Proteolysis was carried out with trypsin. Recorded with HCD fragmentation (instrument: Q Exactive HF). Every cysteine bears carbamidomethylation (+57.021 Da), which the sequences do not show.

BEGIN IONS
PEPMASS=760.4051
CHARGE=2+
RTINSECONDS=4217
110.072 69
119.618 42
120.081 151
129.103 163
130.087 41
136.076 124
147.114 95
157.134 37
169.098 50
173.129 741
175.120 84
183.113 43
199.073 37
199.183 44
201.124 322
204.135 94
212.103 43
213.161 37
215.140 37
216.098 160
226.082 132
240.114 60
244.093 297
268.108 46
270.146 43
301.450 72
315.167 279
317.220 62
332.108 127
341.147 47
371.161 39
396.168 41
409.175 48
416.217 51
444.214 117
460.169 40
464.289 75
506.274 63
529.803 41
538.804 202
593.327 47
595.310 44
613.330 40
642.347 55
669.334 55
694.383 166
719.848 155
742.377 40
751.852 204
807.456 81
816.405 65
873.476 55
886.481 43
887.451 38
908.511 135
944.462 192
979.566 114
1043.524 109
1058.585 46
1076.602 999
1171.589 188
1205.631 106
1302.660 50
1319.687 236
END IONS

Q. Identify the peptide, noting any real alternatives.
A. TVNEPATLTEFLGK
Chance of being right: 0.99

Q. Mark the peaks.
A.
147.114 y1
204.135 y2
317.220 y3
464.289 y4
593.327 y5
694.383 y6
807.456 y7
908.511 y8
1076.602 y10
538.804 y10++
1319.687 y12
201.124 b2
315.167 b3
444.214 b4
129.103 y1-H2O
130.087 y1-NH3
1058.585 y10-H2O
529.803 y10-H2O++
1302.660 y12-NH3
183.113 b2-H2O
173.129 a2
416.217 a4
169.098 internal PA
215.140 internal TL
216.098 internal NE-CO
226.082 internal NE-H2O
244.093 internal NE
270.146 internal PAT
341.147 internal NEP
120.081 imm. F

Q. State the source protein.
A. Adenosine deaminase (ada, Q6DG22), residues 51 to 64.

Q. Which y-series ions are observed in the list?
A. y1, y2, y3, y4, y5, y6, y7, y8, y10 and y12.

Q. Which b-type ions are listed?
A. b2, b3 and b4.